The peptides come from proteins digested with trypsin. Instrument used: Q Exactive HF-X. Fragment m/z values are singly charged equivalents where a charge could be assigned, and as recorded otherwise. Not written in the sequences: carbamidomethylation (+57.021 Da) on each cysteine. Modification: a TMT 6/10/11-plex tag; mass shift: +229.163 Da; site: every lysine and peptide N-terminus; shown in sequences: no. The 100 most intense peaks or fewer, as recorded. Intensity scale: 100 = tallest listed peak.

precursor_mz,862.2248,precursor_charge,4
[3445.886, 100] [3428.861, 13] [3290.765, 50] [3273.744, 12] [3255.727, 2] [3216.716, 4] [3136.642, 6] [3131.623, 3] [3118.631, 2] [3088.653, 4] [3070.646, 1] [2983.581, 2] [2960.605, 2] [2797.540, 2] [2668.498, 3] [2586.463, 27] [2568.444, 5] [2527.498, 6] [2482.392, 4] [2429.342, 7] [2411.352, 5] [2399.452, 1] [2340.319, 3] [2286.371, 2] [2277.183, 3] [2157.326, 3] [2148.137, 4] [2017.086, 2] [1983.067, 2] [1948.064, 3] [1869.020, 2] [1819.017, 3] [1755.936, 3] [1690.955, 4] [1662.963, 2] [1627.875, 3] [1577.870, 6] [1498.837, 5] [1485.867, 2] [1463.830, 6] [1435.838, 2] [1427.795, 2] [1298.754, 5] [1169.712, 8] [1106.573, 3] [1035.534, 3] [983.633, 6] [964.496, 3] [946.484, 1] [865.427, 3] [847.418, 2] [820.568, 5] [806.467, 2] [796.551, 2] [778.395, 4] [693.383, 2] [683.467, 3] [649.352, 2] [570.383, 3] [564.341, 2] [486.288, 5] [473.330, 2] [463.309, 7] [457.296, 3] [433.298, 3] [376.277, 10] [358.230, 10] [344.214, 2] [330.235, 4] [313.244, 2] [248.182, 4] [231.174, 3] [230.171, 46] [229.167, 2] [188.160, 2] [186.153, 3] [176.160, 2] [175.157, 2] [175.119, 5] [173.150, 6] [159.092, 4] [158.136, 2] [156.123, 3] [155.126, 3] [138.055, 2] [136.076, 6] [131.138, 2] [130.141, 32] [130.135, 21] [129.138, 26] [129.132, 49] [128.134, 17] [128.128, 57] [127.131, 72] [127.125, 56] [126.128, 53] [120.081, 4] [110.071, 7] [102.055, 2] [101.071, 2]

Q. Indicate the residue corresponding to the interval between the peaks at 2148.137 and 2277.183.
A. The distance between the peaks is 129.046, which fits the residue mass of glutamate (E), 129.043.

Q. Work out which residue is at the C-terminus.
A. K = lysine.

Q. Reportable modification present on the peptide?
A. None.

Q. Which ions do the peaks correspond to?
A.
376.277,y1+
463.309,y2+
820.568,y3+
983.633,y4+
1169.712,y5+
1298.754,y6+
1427.795,y7+
1498.837,y8+
1627.875,y9+
1755.936,y10+
1869.020,y11+
1983.067,y12+
2340.319,y13+
2411.352,y14+
2482.392,y15+
2668.498,y17+
2797.540,y18+
2960.605,y19+
3088.653,y20+
358.230,b1+
486.288,b2+
649.352,b3+
778.395,b4+
865.427,b5+
964.496,b6+
1035.534,b7+
1106.573,b8+
1463.830,b9+
1577.870,b10+
1690.955,b11+
1819.017,b12+
1948.064,b13+
2148.137,b15+
2277.183,b16+
2983.581,b19+
847.418,b5-H2O+
946.484,b6-H2O+
330.235,a1+
1435.838,a9+
1662.963,a11+
3445.886,precursor+
101.071,immonium Q
102.055,immonium E
136.076,immonium Y
159.092,immonium W
230.171,cleaved tag
126.128,reporter
127.125,reporter
127.131,reporter
128.128,reporter
128.134,reporter
129.132,reporter
129.138,reporter
130.135,reporter
130.141,reporter
131.138,reporter
231.174,cleaved tag 13C

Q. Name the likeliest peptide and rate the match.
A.
- QQYESVAAKNLQEAEEWYKSK - 0.99

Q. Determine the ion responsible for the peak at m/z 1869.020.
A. m/z 1869.020: y11+, the last 11 residues (LQEAEEWYKSK), charge 1+.

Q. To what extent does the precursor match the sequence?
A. Referenced to the computed m/z of 862.2248, the error is 0.0 ppm.

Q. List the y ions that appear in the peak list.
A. y1, y2, y3, y4, y5, y6, y7, y8, y9, y10, y11, y12, y13, y14, y15, y17, y18, y19 and y20.

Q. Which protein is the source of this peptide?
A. Vimentin (VIM, P08670), residues 274 to 294.